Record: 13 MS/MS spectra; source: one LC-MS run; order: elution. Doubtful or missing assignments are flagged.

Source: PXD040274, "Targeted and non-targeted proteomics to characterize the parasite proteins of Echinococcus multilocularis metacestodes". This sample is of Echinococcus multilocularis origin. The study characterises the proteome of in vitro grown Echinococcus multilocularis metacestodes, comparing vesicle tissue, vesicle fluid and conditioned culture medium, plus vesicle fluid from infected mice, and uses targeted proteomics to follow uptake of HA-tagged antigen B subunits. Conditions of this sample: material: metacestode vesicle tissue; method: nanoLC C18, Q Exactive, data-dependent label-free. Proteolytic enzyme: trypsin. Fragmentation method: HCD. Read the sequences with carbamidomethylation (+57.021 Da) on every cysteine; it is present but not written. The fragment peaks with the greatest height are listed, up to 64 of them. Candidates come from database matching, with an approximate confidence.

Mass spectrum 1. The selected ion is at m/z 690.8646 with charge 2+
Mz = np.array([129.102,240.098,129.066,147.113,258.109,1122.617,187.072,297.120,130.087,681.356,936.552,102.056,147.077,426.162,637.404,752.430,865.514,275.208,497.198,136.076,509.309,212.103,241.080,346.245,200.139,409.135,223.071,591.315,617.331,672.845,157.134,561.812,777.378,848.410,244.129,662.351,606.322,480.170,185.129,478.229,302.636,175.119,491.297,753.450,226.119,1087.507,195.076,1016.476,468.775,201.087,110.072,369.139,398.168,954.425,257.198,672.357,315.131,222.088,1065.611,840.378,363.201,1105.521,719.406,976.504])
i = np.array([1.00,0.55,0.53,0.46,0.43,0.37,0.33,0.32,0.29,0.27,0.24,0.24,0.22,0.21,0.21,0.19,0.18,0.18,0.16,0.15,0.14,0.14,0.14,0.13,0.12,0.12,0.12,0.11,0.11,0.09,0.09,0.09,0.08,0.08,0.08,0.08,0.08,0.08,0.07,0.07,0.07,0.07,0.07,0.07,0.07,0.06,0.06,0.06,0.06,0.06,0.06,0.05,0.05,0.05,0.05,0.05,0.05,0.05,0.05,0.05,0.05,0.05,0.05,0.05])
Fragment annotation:
- a1, 102.056
- y1-H2O, 129.102
- y1-NH3, 130.087
- imm. Y, 136.076
- y1, 147.113
- internal AL-CO, 157.134
- internal AL, 185.129
- internal GE, 187.072
- internal AK, 200.139
- internal EA, 201.087
- b2-H2O, 240.098
- b2-NH3, 241.080
- internal DK, 244.129
- y2-H2O, 257.198
- b2, 258.109
- y2, 275.208
- b3-H2O, 297.120
- b3, 315.131
- y3, 346.245
- internal KYA, 363.201
- b4-H2O, 426.162
- internal DKYA, 478.229
- y4-H2O, 491.297
- b5-H2O, 497.198
- y4, 509.309
- y10^2+, 561.812
- y11-NH3^2+, 617.331
- y5, 637.404
- precursor-H2O^2+, 681.356
- y6, 752.430
- y7, 865.514
- y8, 936.552
- b9-H2O, 1016.476
- b10-H2O, 1087.507
- b10, 1105.521
- y10, 1122.617
Likeliest peptide: EQGEALDKYAKK via the M+1 peak
Match confidence: almost certain, 99%

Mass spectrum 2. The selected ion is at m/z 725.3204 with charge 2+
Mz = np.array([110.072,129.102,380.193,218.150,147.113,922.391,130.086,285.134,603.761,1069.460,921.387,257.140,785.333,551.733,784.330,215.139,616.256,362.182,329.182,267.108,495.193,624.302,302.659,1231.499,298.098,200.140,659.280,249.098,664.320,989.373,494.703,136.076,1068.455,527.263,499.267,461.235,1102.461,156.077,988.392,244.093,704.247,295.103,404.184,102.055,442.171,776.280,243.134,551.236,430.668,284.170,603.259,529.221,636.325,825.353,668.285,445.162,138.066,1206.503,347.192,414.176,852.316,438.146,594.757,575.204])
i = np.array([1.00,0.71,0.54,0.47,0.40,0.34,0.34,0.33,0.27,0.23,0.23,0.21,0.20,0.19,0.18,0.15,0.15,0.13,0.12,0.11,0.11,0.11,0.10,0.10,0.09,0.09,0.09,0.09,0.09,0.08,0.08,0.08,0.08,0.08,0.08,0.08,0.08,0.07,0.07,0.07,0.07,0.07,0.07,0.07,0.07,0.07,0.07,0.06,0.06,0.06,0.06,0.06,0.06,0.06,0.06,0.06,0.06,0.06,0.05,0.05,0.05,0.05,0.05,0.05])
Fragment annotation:
- imm. E, 102.055
- imm. H, 110.072
- y1-H2O, 129.102
- y1-NH3, 130.086
- imm. Y, 136.076
- y1, 147.113
- y2-H2O, 200.140
- a2, 215.139
- y2, 218.150
- b2, 243.134
- internal NE, 244.093
- internal EH-H2O, 249.098
- internal HF-CO, 257.140
- internal EH, 267.108
- internal HF, 285.134
- internal HC, 298.098
- y3-H2O, 329.182
- y3, 347.192
- b3-H2O, 362.182
- b3, 380.193
- internal EHF, 414.176
- internal CYN, 438.146
- internal FHC, 445.162
- y4, 461.235
- a4, 499.267
- b4, 527.263
- b8^2+, 551.236
- b8^2+ isotope, 551.733
- internal HCYN, 575.204
- y9^2+, 603.259
- y9^2+ isotope, 603.761
- y5, 624.302
- a5, 636.325
- b5, 664.320
- y6, 784.330
- y6 isotope, 785.333
- y7, 921.387
- y7 isotope, 922.391
- y8, 1068.455
- y8 isotope, 1069.460
Likeliest peptide: LEHFHCYNEAK via the M+2 peak
Match confidence: highly likely, 90%

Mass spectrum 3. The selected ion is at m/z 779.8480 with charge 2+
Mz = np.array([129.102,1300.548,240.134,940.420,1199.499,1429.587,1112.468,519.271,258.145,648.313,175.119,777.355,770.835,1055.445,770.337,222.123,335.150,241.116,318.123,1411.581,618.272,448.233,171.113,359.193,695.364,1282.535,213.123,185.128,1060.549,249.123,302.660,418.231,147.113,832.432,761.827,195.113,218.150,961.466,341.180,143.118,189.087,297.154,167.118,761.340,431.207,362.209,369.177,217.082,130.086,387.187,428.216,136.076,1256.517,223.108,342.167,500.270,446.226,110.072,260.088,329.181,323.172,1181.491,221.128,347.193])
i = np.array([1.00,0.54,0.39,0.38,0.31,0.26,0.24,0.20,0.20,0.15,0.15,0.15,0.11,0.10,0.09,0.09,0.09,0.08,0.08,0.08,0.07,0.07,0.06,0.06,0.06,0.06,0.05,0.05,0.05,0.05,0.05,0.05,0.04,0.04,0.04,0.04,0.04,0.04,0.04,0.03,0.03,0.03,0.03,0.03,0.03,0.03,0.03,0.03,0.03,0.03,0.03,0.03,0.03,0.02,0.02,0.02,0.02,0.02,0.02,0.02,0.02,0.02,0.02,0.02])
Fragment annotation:
- imm. Y, 136.076
- y1, 175.119
- internal AL, 185.128
- internal TS, 189.087
- b2-H2O, 240.134
- b2-NH3, 241.116
- b2, 258.145
- internal SGD, 260.088
- y2-NH3, 318.123
- y2, 335.150
- b3-H2O, 341.180
- b3-NH3, 342.167
- b3, 359.193
- a4, 418.231
- b4-H2O, 428.216
- y3-NH3, 431.207
- b4, 446.226
- y3, 448.233
- y4, 519.271
- b6, 618.272
- y5, 648.313
- precursor-H2O^2+, 770.337
- precursor-NH3^2+, 770.835
- y6, 777.355
- y7, 940.420
- y8, 1055.445
- y9, 1112.468
- y10-H2O, 1181.491
- y10, 1199.499
- y11-H2O, 1282.535
- y11, 1300.548
- y12-H2O, 1411.581
- y12, 1429.587
Likeliest peptide: KETSGDYEEALCR via the M+1 peak
Match confidence: almost certain, 99%

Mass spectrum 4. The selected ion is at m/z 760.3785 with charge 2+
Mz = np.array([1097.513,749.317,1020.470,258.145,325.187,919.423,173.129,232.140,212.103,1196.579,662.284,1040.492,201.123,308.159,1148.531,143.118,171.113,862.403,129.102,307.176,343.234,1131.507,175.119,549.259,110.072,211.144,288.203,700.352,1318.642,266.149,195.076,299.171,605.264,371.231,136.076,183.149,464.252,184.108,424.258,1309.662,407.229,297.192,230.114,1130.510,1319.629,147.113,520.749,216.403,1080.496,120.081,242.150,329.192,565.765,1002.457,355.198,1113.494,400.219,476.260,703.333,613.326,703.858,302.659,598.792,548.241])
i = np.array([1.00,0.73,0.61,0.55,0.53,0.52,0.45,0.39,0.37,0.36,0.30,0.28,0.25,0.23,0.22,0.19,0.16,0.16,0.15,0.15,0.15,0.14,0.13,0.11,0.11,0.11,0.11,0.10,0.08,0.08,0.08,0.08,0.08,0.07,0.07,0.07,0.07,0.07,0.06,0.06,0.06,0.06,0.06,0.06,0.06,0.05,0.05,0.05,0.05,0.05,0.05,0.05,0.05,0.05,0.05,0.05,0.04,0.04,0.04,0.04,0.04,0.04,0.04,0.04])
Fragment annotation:
- internal IG-CO, 143.118
- internal IG, 171.113
- a2, 173.129
- y1, 175.119
- b2, 201.123
- internal QT-H2O, 212.103
- internal QT, 230.114
- y2, 232.140
- internal LQ, 242.150
- b3, 258.145
- internal GLQ, 299.171
- a4, 343.234
- b4, 371.231
- internal GLQT, 400.219
- y5, 548.241
- y12-H2O^2+, 565.765
- y6, 605.264
- y7, 662.284
- y8, 749.317
- y9, 862.403
- y10, 919.423
- y11-H2O, 1002.457
- y11, 1020.470
- y12-H2O, 1130.510
- y12-NH3, 1131.507
- y12, 1148.531
- y14, 1318.642
Likeliest peptide: SIGLQTGISGGSNDGR via the M+1 peak
Match confidence: almost certain, 99%

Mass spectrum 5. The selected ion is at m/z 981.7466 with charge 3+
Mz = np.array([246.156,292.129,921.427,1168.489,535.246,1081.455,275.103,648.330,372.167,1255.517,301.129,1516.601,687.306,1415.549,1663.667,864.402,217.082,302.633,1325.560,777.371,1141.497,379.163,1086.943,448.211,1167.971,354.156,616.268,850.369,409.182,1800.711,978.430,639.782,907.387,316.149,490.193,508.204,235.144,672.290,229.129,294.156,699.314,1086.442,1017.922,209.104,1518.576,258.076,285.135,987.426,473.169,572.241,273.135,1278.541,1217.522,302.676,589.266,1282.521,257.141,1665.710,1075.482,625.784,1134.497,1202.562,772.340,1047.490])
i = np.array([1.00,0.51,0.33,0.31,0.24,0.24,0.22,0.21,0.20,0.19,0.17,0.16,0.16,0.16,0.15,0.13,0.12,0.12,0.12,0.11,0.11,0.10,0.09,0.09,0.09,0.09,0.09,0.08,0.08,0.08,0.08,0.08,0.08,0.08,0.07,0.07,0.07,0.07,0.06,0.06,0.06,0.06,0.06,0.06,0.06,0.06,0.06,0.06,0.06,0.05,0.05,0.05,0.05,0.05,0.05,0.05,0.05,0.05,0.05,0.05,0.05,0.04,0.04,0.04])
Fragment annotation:
- internal HA, 209.104
- internal SE, 217.082
- y2-NH3, 229.129
- y2, 246.156
- internal HF-CO, 257.141
- internal YH-CO, 273.135
- b2-NH3, 275.103
- internal HF, 285.135
- b2, 292.129
- internal YH, 301.129
- internal SEV, 316.149
- internal YHA, 372.167
- b3, 379.163
- y4, 448.211
- b4-H2O, 490.193
- b4, 508.204
- y5, 535.246
- b5-H2O, 589.266
- b10^2+, 639.782
- y6, 648.330
- y7, 777.371
- y8, 864.402
- b7, 907.387
- y9, 921.427
- b8, 978.430
- y18^2+, 1017.922
- y10, 1081.455
- y19^2+, 1086.442
- y19^2+ isotope, 1086.943
- b9, 1141.497
- y20^2+, 1167.971
- y11, 1168.489
- y21^2+, 1217.522
- y12, 1255.517
- b10, 1278.541
- b22-NH3^2+, 1282.521
- y23^2+, 1325.560
- y13, 1415.549
- y14, 1516.601
- y15, 1663.667
- y16, 1800.711
Likeliest peptide: YQSEVYHAYHFTCSSCGSELSSDAR via the M+2 peak
Match confidence: almost certain, 99%

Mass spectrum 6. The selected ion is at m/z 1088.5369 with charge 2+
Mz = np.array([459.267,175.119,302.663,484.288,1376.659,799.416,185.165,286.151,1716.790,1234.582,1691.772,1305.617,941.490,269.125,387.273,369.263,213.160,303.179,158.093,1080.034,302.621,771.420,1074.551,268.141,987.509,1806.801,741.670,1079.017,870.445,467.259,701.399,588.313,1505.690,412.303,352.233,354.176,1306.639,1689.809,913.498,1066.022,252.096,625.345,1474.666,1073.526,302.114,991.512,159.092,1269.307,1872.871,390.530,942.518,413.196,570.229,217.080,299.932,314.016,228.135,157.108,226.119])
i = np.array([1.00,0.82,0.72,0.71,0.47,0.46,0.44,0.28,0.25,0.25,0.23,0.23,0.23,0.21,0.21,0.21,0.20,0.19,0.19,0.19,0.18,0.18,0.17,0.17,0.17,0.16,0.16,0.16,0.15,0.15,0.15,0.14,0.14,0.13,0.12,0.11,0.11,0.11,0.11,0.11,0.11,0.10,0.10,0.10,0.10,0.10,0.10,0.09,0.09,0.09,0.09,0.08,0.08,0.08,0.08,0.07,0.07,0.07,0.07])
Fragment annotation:
- y1-H2O, 157.108
- y1-NH3, 158.093
- imm. W, 159.092
- y1, 175.119
- a2, 185.165
- b2, 213.160
- internal VQ, 228.135
- y2-NH3, 286.151
- internal DW, 302.114
- y2, 303.179
- b3-NH3, 352.233
- b3, 369.263
- y4, 459.267
- b4-NH3, 467.259
- b4, 484.288
- y5, 588.313
- y6, 701.399
- b6, 799.416
- b7, 870.445
- b8, 941.490
- y9, 987.509
- y10, 1074.551
- precursor-H2O^2+, 1079.017
- y11, 1234.582
- y12, 1305.617
- y13, 1376.659
- b13, 1474.666
- y14, 1505.690
- y15, 1691.772
- b15, 1716.790
- y16, 1806.801
- b17, 1872.871
Likeliest peptide: LVRDWEAACSGTQLEGVQR via the M+1 peak
Match confidence: almost certain, 99%

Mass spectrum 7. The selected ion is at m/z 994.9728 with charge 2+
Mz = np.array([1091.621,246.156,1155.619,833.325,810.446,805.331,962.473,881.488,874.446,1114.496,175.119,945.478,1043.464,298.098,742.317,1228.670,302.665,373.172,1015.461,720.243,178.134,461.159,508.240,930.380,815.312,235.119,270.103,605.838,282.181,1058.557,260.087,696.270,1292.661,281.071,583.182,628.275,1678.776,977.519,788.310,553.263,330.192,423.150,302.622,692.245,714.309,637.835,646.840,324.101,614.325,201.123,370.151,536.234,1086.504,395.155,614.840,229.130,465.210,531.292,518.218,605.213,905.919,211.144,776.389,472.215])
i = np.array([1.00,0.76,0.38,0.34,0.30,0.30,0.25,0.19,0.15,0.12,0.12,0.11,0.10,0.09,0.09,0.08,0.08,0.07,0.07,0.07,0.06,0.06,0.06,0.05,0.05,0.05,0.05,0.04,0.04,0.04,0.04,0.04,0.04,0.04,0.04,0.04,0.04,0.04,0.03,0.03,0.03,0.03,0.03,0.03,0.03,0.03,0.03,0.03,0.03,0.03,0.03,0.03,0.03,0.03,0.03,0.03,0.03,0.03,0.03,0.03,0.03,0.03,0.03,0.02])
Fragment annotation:
- y1, 175.119
- b2, 201.123
- internal PI, 211.144
- y2-NH3, 229.130
- internal HP, 235.119
- y2, 246.156
- internal SGD, 260.087
- internal CH-CO, 270.103
- internal PIA, 282.181
- internal CH, 298.098
- internal YC, 324.101
- b4, 373.172
- internal SGDY, 423.150
- internal YCH, 461.159
- a5, 508.240
- y5, 531.292
- b5, 536.234
- y6-CH4SO, 614.325
- y12-CH4SO^2+, 614.840
- y12-H2O^2+, 637.835
- y12^2+, 646.840
- b6, 696.270
- a7, 805.331
- y8-CH4SO, 810.446
- b7-H2O, 815.312
- b7, 833.325
- y8, 874.446
- y9-CH4SO, 881.488
- b8, 930.380
- y9, 945.478
- precursor-CH4SO^2+, 962.473
- a9, 1015.461
- b9, 1043.464
- y10, 1058.557
- a10, 1086.504
- y11-CH4SO, 1091.621
- b10, 1114.496
- y11, 1155.619
Likeliest peptide: LSGDYCHPIAPVM[Oxidation]LGDAR via the M+1 peak
Match confidence: almost certain, 99%

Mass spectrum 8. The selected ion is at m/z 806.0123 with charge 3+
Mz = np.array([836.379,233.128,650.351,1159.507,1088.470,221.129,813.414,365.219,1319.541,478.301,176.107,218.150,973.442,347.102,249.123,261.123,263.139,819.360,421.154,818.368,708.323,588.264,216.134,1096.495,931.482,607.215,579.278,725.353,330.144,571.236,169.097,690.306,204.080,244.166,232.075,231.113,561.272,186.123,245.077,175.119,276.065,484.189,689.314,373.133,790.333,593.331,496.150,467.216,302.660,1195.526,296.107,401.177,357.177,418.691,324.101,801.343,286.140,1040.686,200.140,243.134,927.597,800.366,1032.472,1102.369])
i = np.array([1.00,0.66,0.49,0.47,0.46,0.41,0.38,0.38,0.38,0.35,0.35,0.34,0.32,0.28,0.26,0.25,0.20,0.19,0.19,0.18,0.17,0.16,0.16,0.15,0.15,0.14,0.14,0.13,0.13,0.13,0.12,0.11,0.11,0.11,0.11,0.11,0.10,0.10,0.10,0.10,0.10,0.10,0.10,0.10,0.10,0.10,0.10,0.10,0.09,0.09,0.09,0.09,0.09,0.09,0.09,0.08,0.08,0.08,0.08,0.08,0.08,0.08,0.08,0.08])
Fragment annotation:
- y2-H2O, 200.140
- internal CA-CO, 204.080
- internal SK, 216.134
- y2, 218.150
- a2, 221.129
- b2-H2O, 231.113
- internal CA, 232.075
- internal PY-CO, 233.128
- internal DE, 245.077
- b2, 249.123
- internal PY, 261.123
- internal DC, 276.065
- internal GDL, 286.140
- internal YC-CO, 296.107
- internal YC, 324.101
- internal CAD, 347.102
- y3, 365.219
- internal DEQ, 373.133
- b7^2+, 418.691
- internal PYC, 421.154
- b8^2+, 467.216
- y4, 478.301
- internal DCYG, 496.150
- b5-H2O, 561.272
- b5, 579.278
- y5, 593.331
- internal PYCAD, 607.215
- y6, 650.351
- b6-H2O, 690.306
- b6, 708.323
- y13^2+, 790.333
- y7, 813.414
- b7-H2O, 818.368
- b7, 836.379
- y8, 973.442
- y9, 1088.470
- b9, 1096.495
- y10, 1159.507
- y11, 1319.541
Likeliest peptide: FTSKDEQPYCADCYGDLFAK via the M+1 peak
Match confidence: almost certain, 99%

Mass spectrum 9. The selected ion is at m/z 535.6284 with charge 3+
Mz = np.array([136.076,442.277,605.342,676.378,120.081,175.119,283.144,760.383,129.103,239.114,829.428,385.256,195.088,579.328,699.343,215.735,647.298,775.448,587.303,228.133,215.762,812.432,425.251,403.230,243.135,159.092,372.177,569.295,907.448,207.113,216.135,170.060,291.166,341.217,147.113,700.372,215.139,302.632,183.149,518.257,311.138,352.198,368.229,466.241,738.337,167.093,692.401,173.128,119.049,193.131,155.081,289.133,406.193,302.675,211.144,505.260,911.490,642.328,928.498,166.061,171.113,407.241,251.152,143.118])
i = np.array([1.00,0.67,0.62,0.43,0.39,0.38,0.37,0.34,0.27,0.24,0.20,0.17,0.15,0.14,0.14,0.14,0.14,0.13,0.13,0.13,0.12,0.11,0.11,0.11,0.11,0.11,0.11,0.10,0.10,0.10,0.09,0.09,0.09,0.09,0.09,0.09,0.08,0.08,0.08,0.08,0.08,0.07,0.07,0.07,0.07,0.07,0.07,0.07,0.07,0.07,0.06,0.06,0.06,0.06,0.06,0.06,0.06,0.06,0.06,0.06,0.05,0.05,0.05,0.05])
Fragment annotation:
- imm. Y, 136.076
- internal VA-CO, 143.118
- internal GP, 155.081
- internal VA, 171.113
- y1, 175.119
- internal PL-CO, 183.149
- y3^2+, 193.131
- internal PL, 211.144
- internal LE-CO, 215.139
- b2, 216.135
- internal LE, 243.135
- y3-NH3, 368.229
- internal LEE, 372.177
- y3, 385.256
- y4-NH3, 425.251
- y4, 442.277
- b5-H2O, 569.295
- b5, 587.303
- y5, 605.342
- y6, 676.378
- y7, 775.448
- b7, 829.428
- b8, 928.498
Likeliest peptide: SKLEEIEVAYGPLR via the M+1 peak
Match confidence: almost certain, 99%

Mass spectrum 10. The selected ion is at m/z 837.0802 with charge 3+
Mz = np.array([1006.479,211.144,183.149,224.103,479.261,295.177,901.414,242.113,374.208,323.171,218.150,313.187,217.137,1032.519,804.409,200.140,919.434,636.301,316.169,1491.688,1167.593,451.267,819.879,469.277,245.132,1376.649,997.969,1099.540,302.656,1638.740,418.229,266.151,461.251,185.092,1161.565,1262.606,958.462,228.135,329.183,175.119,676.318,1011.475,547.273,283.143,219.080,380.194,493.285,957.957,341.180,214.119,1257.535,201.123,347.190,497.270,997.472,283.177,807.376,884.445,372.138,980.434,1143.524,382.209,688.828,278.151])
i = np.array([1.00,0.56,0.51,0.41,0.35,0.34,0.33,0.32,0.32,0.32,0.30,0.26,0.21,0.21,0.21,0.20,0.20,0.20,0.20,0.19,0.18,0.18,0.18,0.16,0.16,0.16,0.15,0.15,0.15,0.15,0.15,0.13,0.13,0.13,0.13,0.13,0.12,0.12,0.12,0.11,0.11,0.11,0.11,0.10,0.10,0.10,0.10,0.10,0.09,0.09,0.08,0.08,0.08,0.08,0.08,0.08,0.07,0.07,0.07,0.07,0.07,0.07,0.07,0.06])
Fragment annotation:
- internal PL-CO, 183.149
- internal PS, 185.092
- y2-H2O, 200.140
- y2-NH3, 201.123
- internal PL, 211.144
- b3, 214.119
- y2, 218.150
- internal GPS-H2O, 224.103
- internal GPS, 242.113
- y3-H2O, 329.183
- internal VGPS, 341.180
- y3, 347.190
- internal PLY, 374.208
- b5-H2O, 380.194
- y4, 418.229
- a6, 469.277
- b6-H2O, 479.261
- b6, 497.270
- y5, 547.273
- internal PLYFD, 636.301
- y6, 676.318
- y12^2+, 688.828
- y7, 804.409
- y14^2+, 819.879
- y15^2+, 901.414
- y8, 919.434
- y16^2+, 957.957
- y16^2+ isotope, 958.462
- y17-H2O^2+, 997.472
- y17-NH3^2+, 997.969
- y17^2+, 1006.479
- y9, 1032.519
- y19^2+, 1099.540
- y10, 1161.565
- y11, 1262.606
- y12, 1376.649
- y13, 1491.688
- y14, 1638.740
Likeliest peptide: GVGPSVPLYFDNTEIDKEEAEAK via the M+1 peak
Match confidence: almost certain, 99%

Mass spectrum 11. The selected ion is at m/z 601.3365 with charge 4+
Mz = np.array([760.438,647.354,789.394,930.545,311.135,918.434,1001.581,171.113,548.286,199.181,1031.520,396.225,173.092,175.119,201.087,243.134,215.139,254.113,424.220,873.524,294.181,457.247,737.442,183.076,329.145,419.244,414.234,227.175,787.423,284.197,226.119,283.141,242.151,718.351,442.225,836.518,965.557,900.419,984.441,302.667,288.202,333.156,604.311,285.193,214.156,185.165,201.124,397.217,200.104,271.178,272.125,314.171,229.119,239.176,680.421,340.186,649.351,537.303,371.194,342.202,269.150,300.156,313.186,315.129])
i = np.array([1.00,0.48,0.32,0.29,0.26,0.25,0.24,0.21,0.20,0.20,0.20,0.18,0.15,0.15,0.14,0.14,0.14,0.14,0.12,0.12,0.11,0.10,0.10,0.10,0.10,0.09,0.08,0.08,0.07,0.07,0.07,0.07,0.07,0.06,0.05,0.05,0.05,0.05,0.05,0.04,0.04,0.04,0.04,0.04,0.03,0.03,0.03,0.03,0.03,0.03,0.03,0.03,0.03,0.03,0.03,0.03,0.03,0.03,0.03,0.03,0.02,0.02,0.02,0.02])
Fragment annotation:
- y1, 175.119
- a2, 199.181
- b2, 227.175
- internal GVD, 272.125
- internal IAQ, 313.186
- internal DGGV, 329.145
- internal DLL, 342.202
- y6, 680.421
- y7, 737.442
- y15^2+, 760.438
- y8, 836.518
- y9, 965.557
Likeliest peptide: LIAQANRDGGVDLLEVGGVLHVR via the M+1 peak
Match confidence: about even, 50%
Other possibilities: LIAQAN[Deamidated]RDGGVDLLEVGGVLHVR (less likely, 30%); LIAQ[Deamidated]ANRDGGVDLLEVGGVLHVR (less likely, 10%)
The extra dalton could be deamidation or an isotope peak.

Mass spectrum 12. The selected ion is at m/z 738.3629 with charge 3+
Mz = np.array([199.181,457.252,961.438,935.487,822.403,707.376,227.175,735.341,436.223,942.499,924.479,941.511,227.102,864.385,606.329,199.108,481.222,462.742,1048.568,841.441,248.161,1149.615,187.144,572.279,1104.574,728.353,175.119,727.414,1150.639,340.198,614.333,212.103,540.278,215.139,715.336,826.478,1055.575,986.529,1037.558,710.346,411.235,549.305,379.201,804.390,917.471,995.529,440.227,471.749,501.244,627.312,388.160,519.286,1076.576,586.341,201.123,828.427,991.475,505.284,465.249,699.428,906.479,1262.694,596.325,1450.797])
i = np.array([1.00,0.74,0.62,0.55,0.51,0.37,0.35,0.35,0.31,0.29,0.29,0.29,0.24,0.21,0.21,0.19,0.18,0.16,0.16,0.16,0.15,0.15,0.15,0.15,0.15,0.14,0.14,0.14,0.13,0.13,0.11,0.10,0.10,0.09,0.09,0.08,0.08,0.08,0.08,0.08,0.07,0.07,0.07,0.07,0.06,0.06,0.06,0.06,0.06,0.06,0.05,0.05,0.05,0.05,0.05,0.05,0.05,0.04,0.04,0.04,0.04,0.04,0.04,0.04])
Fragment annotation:
- y1, 175.119
- internal PE-CO, 199.108
- a2, 199.181
- internal PE, 227.102
- b2, 227.175
- internal YSH, 388.160
- y4-NH3, 440.227
- y4, 457.252
- internal HLVD, 465.249
- y8^2+, 481.222
- internal LYSH, 501.244
- y5, 572.279
- b5-H2O, 596.325
- b5, 614.333
- b6, 727.414
- y6, 735.341
- b7, 826.478
- y7, 864.385
- b8, 941.511
- y8, 961.438
- a9, 1076.576
- b9, 1104.574
Likeliest peptide: ILYSHLVDYFPEYDGPQR via the M+1 peak
Match confidence: almost certain, 99%

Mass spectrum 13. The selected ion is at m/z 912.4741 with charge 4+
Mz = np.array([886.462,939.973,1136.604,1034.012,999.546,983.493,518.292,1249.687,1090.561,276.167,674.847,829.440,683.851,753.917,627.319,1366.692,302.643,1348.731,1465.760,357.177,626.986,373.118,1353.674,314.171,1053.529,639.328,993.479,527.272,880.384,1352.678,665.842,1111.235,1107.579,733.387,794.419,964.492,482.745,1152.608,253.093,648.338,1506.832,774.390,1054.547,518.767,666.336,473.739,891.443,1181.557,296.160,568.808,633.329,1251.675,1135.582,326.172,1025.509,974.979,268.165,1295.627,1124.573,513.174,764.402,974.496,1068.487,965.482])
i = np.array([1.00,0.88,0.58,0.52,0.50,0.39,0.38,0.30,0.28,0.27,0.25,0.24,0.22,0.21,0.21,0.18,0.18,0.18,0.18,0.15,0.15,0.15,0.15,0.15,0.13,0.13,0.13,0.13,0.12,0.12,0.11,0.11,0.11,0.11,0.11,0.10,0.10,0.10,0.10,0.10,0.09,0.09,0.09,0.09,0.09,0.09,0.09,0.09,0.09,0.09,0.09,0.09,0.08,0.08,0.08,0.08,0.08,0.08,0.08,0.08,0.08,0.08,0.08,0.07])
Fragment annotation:
- internal LGP, 268.165
- y2, 276.167
- b3-H2O, 296.160
- b3, 314.171
- internal PLD, 326.172
- internal PCD, 373.118
- y4, 518.292
- y10^2+, 568.808
- y17^3+, 626.986
- y17^3+ isotope, 627.319
- b12-H2O^2+, 639.328
- b12^2+, 648.338
- b13-H2O^2+, 674.847
- b13^2+, 683.851
- b14^2+, 733.387
- y14^2+, 753.917
- b7-H2O, 764.402
- y7, 829.440
- y8, 886.462
- y16^2+, 891.443
- y17^2+, 939.973
- y18-NH3^2+, 974.979
- y18^2+, 983.493
- y9, 999.546
- y19-NH3^2+, 1025.509
- y19^2+, 1034.012
- y20^2+, 1090.561
- b10, 1107.579
- y31^3+, 1111.235
- y10, 1136.604
- y11, 1249.687
- b13, 1366.692
- b14, 1465.760
- y14, 1506.832
Likeliest peptide: ELAPNTRPLDSTAVITSPCDGTVLHLGPVDLETR via the M+2 peak
Match confidence: almost certain, 99%